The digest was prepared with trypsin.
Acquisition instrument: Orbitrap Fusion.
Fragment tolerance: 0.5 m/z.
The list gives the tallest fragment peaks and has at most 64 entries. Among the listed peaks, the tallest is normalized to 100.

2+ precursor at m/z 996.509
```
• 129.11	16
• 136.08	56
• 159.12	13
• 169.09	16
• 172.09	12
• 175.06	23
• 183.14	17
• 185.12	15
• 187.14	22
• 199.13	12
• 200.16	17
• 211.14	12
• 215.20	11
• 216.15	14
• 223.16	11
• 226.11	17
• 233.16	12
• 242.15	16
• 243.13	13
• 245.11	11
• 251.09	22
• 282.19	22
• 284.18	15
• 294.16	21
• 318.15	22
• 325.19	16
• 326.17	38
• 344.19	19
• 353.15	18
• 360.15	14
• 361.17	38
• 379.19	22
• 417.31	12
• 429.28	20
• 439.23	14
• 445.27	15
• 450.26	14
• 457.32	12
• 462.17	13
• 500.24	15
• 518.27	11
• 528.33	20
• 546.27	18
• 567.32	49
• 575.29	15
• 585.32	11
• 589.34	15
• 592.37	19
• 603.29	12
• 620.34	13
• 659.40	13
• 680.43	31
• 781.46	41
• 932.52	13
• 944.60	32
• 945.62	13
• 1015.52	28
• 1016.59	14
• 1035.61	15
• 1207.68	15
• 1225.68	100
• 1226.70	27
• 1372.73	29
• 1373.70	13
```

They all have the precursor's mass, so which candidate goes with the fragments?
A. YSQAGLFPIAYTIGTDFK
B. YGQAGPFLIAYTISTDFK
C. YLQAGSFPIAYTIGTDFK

(A)
Matched fragment ions of the b and y series: 12 for A, 1 for B and 9 for C.

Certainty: 99%
Labelled peaks:
129.11 y1-H2O
223.16 a2
233.16 b2-H2O
251.09 b2
294.16 y2
361.17 b3-H2O
379.19 b3
450.26 b4
567.32 y5
592.37 a6
603.29 b6-NH3
620.34 b6
680.43 y6
781.46 y7
944.60 y8
945.62 y8 13C
1015.52 y9
1016.59 y9 13C
1207.68 y11-H2O
1225.68 y11
1226.70 y11 13C
1372.73 y12
1373.70 y12 13C